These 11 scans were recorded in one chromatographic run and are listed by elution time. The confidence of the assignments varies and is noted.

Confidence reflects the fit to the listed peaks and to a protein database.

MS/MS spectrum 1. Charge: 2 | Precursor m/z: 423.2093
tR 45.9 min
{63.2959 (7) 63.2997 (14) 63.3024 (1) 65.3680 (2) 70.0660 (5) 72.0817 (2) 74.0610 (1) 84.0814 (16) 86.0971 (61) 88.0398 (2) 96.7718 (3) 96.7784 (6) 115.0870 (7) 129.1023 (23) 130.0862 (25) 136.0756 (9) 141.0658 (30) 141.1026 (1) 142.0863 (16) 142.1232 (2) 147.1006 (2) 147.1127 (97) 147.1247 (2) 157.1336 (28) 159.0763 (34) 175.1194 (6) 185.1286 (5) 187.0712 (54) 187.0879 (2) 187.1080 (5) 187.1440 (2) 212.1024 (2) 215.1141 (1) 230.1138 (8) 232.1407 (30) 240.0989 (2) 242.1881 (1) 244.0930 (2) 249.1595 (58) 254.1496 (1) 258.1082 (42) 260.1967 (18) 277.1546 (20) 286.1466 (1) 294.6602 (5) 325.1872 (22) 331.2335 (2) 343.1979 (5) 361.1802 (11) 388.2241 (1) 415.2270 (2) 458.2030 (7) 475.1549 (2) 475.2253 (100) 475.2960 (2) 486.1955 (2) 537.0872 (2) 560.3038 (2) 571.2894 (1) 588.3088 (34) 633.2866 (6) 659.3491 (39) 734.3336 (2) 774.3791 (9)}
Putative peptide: ADAINEGR (prob. 99%)
Precursor mass error: +0.2 ppm | Matched intensity: 53% | Specificity: one end was not made by the enzyme
Explained peaks: 175.1194 y1, 232.1407 y2, 361.1802 y3, 475.2253 y4, 588.3088 y5, 294.6602 y5++, 659.3491 y6, 774.3791 y7, 187.0712 b2, 258.1082 b3, 215.1141 y2-NH3, 458.2030 y4-NH3, 571.2894 y5-NH3, 286.1466 y5-NH3++, 240.0989 b3-H2O, 159.0763 a2, 230.1138 a3, 157.1336 int. AI-CO, 185.1286 int. AI, 244.0930 int. NE, 86.0971 Imm-L/I, 88.0398 Imm-D

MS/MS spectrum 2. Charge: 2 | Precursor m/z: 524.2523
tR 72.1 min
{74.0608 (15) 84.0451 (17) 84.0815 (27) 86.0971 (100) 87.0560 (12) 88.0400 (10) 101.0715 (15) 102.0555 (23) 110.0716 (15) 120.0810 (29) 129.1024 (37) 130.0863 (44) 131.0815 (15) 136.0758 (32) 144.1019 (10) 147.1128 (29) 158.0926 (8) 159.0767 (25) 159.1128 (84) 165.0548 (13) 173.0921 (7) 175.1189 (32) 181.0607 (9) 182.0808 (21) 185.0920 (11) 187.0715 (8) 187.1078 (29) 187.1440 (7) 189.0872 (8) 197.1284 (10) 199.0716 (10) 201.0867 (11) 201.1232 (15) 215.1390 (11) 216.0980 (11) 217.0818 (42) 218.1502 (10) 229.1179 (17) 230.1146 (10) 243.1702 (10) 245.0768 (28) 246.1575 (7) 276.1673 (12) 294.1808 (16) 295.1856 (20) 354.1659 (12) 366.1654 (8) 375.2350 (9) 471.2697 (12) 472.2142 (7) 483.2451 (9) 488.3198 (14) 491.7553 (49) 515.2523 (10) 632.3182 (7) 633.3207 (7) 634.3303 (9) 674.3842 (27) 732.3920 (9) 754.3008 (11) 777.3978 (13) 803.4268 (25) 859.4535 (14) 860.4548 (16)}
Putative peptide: DEEGELVTR (prob. 99%)
Precursor mass error: +1.9 ppm | Matched intensity: 31% | Specificity: one end was not made by the enzyme
Explained peaks: 175.1189 y1, 276.1673 y2, 375.2350 y3, 488.3198 y4, 674.3842 y6, 803.4268 y7, 245.0768 b2, 158.0926 y1-NH3, 88.0400 a1, 217.0818 a2, 515.2523 prec-H2O++, 74.0608 Imm-T, 84.0451 Imm-E-H2O, 86.0971 Imm-L/I, 102.0555 Imm-E

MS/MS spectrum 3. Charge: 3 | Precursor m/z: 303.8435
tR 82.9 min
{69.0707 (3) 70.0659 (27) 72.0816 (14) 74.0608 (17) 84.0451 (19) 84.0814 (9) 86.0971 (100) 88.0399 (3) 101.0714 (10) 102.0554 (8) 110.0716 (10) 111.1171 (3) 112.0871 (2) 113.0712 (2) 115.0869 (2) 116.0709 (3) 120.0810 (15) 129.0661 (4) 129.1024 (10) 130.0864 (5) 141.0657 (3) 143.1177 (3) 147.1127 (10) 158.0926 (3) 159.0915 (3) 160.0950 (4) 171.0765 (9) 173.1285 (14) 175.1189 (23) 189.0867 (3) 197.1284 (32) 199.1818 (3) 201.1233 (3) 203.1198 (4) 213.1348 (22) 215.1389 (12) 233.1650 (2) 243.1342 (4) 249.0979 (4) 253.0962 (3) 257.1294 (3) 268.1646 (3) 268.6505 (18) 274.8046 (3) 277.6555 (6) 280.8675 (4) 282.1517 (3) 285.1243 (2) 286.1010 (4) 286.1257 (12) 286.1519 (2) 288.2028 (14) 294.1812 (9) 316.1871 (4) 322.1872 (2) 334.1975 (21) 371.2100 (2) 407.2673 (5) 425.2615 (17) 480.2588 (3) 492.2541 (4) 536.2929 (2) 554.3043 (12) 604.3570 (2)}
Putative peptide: ELLELHR (prob. 80%); or ILEELHR (prob. 15%)
Explained peaks (top candidate): 175.1189 y1, 425.2615 y3, 213.1348 y3++, 554.3043 y4, 277.6555 y4++, 334.1975 y5++, 243.1342 b2, 158.0926 y1-NH3, 536.2929 y4-H2O, 268.6505 y4-H2O++, 102.0554 a1, 215.1389 a2, 84.0451 Imm-E-H2O, 86.0971 Imm-L/I, 110.0716 Imm-H, 112.0871 Imm-R-NH3

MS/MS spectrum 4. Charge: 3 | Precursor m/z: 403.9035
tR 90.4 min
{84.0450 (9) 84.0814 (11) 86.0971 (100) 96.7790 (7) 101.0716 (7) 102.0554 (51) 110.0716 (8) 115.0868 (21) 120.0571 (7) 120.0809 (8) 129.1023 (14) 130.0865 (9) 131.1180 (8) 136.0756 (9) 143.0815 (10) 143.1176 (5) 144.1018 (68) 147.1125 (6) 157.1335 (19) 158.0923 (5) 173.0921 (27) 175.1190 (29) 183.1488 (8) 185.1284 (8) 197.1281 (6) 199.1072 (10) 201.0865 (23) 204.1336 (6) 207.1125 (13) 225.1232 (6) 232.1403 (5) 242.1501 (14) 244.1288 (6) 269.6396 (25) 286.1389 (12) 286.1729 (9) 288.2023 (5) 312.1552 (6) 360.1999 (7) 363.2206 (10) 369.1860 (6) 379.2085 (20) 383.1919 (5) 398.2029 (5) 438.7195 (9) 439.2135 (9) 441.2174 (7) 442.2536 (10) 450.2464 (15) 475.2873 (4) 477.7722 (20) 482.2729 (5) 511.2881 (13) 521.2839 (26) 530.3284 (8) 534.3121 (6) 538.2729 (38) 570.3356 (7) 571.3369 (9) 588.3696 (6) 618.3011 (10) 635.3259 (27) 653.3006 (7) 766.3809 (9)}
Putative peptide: AAIASAHLTGLGK (prob. 95%)
Precursor mass error: +0.8 ppm | Matched intensity: 28% | Specificity: one end was not made by the enzyme
Explained peaks: 147.1125 y1, 204.1336 y2, 475.2873 y5, 588.3696 y6, 363.2206 y7++, 442.2536 y9++, 477.7722 y10++, 534.3121 y11++, 143.0815 b2, 129.1023 y1-H2O, 130.0865 y1-NH3, 286.1729 y6-NH3++, 115.0868 a2, 84.0814 Imm-K-NH3, 86.0971 Imm-L/I, 110.0716 Imm-H

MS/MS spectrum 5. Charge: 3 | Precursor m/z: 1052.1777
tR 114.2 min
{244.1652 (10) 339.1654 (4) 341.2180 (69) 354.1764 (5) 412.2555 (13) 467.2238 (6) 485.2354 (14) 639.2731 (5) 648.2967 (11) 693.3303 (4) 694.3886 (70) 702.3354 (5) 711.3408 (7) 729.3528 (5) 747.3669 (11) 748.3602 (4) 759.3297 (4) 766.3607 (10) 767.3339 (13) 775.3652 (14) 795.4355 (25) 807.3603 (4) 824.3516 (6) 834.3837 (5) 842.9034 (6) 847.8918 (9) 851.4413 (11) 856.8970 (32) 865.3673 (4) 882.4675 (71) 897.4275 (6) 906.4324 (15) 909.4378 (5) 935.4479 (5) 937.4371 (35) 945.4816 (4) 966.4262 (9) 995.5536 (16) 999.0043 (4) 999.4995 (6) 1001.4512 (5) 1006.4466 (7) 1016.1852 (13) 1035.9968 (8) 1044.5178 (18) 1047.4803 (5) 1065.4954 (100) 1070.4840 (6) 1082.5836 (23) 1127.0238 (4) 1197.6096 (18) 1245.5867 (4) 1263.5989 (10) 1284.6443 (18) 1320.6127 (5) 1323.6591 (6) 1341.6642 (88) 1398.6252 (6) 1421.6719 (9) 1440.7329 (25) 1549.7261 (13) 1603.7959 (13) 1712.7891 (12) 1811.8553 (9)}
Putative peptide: YGKTATFMPKPVFNDN[Deamidated]GTGMHVHQSLFK with an M+1 precursor (prob. 45%); or YGKTATFMPKPVFNDNGTGMHVHQSLFK with an M+2 precursor (prob. 10%); or YGKTATFMPKPVFN[Deamidated]DNGTGMHVHQSLFK with an M+1 precursor (prob. 5%)
Explained peaks (top candidate): 995.5536 y8, 1284.6443 y11, 1341.6642 y12, 966.4262 y17++, 935.4479 b17++, 1323.6591 y12-H2O, 834.3837 y15-H2O++, 1006.4466 y18-NH3++, 1070.4840 y19-NH3++, 1421.6719 b26-H2O++

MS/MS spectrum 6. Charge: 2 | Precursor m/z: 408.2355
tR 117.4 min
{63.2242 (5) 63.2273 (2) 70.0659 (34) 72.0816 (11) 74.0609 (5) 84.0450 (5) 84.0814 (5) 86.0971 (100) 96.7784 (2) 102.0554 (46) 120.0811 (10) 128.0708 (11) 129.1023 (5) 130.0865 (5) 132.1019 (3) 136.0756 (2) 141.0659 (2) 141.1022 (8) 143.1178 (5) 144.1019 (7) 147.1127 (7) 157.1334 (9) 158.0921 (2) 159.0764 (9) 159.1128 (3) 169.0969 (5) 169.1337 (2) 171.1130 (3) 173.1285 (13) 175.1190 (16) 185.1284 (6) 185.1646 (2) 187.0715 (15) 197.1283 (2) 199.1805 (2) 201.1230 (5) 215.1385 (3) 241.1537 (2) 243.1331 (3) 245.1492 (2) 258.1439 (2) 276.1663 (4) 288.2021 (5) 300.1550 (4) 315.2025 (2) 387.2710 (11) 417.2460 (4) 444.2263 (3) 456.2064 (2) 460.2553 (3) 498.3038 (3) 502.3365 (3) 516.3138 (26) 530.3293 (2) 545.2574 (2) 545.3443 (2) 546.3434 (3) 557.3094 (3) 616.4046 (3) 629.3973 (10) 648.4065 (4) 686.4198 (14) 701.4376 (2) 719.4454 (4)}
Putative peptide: EGIDIIR (prob. 80%)
Explained peaks: 175.1190 y1, 288.2021 y2, 516.3138 y4, 629.3973 y5, 315.2025 y5++, 686.4198 y6, 187.0715 b2, 300.1550 b3, 158.0921 y1-NH3, 498.3038 y4-H2O, 102.0554 a1, 159.0764 a2, 143.1178 int. GI-CO, 171.1130 int. GI, 84.0450 Imm-E-H2O, 86.0971 Imm-L/I

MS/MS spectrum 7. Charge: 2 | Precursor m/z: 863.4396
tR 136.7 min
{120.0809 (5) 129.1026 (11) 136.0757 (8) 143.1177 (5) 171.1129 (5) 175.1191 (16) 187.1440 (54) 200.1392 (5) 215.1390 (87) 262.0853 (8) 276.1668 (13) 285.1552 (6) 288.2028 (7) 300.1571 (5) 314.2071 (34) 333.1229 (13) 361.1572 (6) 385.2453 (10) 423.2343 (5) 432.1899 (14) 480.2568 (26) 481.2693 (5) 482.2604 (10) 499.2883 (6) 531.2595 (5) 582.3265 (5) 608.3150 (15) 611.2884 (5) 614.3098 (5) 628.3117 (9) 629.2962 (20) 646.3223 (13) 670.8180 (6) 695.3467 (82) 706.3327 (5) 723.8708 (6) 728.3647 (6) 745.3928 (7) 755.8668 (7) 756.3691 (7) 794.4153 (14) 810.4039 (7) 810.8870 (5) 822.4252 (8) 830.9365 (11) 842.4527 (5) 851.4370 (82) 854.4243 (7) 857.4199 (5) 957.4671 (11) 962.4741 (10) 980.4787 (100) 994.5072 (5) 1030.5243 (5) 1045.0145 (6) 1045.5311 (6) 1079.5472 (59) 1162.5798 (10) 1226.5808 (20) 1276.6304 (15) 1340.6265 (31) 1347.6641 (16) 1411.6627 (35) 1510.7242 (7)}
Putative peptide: TLVANM[Oxidation]VEGVDQGFTK with an M+1 precursor (prob. 90%)
Matched intensity: 84%
Explained peaks: 695.3467 y6, 794.4153 y7, 851.4370 y8, 980.4787 y9, 1079.5472 y10, 1226.5808 y11, 1340.6265 y12, 670.8180 y12++, 1411.6627 y13, 706.3327 y13++, 1510.7242 y14, 755.8668 y14++, 215.1390 b2, 314.2071 b3, 385.2453 b4, 499.2883 b5, 646.3223 b6, 745.3928 b7, 1030.5243 b10, 129.1026 y1-H2O, 962.4741 y9-H2O, 531.2595 y10-H2O++, 1162.5798 y11-CH4SO, 1276.6304 y12-CH4SO, 1347.6641 y13-CH4SO, 723.8708 y14-CH4SO++, 481.2693 b5-H2O, 482.2604 b5-NH3, 582.3265 b6-CH4SO, 628.3117 b6-H2O, 629.2962 b6-NH3, 728.3647 b7-NH3, 857.4199 b8-NH3, 187.1440 a2, 830.9365 prec-CH4SO++, 854.4243 prec-NH3++, 143.1177 int. VA-CO, 171.1129 int. VA, 262.0853 int. NM[Oxidation], 285.1552 int. VAN, 333.1229 int. ANM[Oxidation], 361.1572 int. NM[Oxidation]V, 432.1899 int. VANM[Oxidation], 120.0809 Imm-F, 756.3691 y14++ 13C

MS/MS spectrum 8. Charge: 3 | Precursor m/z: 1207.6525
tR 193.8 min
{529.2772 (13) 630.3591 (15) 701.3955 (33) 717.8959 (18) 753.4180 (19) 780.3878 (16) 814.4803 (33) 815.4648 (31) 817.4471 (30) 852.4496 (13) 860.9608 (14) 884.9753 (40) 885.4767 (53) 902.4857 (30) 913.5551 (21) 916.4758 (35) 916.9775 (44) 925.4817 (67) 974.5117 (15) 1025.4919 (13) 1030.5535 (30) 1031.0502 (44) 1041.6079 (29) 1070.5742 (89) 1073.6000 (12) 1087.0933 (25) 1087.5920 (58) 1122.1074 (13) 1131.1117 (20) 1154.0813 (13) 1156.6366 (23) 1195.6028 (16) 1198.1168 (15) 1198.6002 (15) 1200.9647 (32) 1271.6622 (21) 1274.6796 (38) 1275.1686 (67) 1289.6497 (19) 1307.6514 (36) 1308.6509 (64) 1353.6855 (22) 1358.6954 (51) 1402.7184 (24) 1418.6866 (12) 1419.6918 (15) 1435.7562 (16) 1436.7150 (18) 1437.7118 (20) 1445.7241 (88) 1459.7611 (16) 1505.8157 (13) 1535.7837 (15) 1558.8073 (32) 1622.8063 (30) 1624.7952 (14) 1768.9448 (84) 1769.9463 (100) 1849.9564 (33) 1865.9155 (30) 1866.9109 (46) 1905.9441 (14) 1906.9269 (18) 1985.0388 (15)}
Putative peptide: VDDVISVSGHRLGTMEIESALVSHKSVAEAAVVGR with an M+2 precursor (prob. 60%)
Explained peaks: 701.3955 y7, 1402.7184 y27++, 1436.7150 b14, 1198.6002 b23++, 1459.7611 b28++, 1505.8157 y15-NH3, 753.4180 y15-NH3++, 1437.7118 y28-NH3++, 1418.6866 b14-H2O, 1419.6918 b14-NH3, 1200.9647 prec-H2O+++

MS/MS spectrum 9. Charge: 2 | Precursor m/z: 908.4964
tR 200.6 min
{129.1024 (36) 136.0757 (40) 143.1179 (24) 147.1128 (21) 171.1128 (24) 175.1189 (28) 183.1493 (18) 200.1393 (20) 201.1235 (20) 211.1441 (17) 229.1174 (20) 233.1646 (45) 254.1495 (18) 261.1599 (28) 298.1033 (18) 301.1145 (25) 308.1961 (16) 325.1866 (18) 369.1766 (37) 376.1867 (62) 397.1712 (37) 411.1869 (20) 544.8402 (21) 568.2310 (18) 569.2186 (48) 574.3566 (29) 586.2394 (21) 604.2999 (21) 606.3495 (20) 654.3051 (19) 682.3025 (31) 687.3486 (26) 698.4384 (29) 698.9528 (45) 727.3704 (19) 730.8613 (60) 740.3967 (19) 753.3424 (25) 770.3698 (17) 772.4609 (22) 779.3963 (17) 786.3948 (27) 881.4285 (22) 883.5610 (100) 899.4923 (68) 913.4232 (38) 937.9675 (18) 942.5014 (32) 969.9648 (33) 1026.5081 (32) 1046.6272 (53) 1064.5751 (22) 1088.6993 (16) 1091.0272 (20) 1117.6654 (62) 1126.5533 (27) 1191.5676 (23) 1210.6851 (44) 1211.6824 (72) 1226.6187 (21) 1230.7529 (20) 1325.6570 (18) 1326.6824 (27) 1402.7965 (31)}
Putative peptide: [Carbamidomethyl]-EGGLGDLAYPLVADLKK (prob. 30%); or E[Carbamidomethyl]GGLGDLAYPLVADLKK (prob. 25%)
Explained peaks (top candidate): 147.1128 y1, 574.3566 y5, 883.5610 y8, 1046.6272 y9, 1117.6654 y10, 1230.7529 y11, 1402.7965 y13, 301.1145 b3, 770.3698 b8, 129.1024 y1-H2O, 568.2310 b6-H2O, 899.4923 prec-H2O++, 136.0757 Imm-Y

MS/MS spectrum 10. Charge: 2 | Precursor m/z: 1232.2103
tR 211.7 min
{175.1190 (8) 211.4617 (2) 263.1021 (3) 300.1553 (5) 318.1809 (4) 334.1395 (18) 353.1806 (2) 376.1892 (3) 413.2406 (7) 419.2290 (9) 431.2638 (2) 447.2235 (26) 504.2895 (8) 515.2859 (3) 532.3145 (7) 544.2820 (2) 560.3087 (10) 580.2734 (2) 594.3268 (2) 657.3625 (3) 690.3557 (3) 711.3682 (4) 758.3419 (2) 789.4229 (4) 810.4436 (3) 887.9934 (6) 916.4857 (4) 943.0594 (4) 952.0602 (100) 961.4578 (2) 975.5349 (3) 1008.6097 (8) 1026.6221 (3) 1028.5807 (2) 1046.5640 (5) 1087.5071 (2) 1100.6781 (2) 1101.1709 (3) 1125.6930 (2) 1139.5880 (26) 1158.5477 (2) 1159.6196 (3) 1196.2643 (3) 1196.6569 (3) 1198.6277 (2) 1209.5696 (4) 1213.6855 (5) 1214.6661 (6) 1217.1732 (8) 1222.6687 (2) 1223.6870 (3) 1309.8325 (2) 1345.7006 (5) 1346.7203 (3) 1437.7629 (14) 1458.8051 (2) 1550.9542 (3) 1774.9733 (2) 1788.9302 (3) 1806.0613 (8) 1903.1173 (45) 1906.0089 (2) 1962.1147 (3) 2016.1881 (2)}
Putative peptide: FDAILPPGTGAILAVAASRPAVVAGK with an M+1 precursor (prob. 90%)
Matched intensity: 61%
Explained peaks: 1026.6221 y11, 1125.6930 y12, 1309.8325 y14, 1550.9542 y17, 1806.0613 y20, 1903.1173 y21, 952.0602 y21++, 2016.1881 y22, 1008.6097 y22++, 1100.6781 y24++, 263.1021 b2, 334.1395 b3, 447.2235 b4, 560.3087 b5, 657.3625 b6, 943.0594 y21-H2O++, 419.2290 a4, 532.3145 a5, 300.1553 int. DAI, 353.1806 int. PPGT, 413.2406 int. DAIL, 1101.1709 y24++ 13C

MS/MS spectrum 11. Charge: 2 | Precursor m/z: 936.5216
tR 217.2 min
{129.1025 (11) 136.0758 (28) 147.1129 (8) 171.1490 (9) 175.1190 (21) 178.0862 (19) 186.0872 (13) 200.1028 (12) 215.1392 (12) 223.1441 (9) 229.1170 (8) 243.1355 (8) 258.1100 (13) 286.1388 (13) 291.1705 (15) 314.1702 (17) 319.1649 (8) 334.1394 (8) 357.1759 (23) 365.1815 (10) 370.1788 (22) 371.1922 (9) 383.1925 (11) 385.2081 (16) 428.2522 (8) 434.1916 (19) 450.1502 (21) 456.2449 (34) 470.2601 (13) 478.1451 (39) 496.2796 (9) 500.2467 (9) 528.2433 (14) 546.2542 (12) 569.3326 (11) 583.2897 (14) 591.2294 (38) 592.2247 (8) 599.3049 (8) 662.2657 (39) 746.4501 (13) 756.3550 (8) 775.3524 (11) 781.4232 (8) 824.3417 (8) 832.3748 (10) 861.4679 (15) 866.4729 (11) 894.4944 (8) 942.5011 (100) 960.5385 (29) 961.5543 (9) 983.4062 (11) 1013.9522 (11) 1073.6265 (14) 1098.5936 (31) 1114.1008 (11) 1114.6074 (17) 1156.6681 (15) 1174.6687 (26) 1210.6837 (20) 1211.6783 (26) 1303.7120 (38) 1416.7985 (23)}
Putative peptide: VVDAAIDTIIDSVVEGKK (prob. 90%)
Precursor mass error: +1.9 ppm | Matched intensity: 17% | Specificity: one end was not made by the enzyme
Explained peaks: 147.1129 y1, 861.4679 y8, 1303.7120 y12, 1416.7985 y13, 314.1702 b3, 385.2081 b4, 456.2449 b5, 569.3326 b6, 129.1025 y1-H2O, 171.1490 a2, 428.2522 a5

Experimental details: Sample conditions: organism: Synechococcus; treatment: cyanophage infection. Enzyme used for proteolysis: trypsin. MS2 spectra: HCD, acquired on Q Exactive.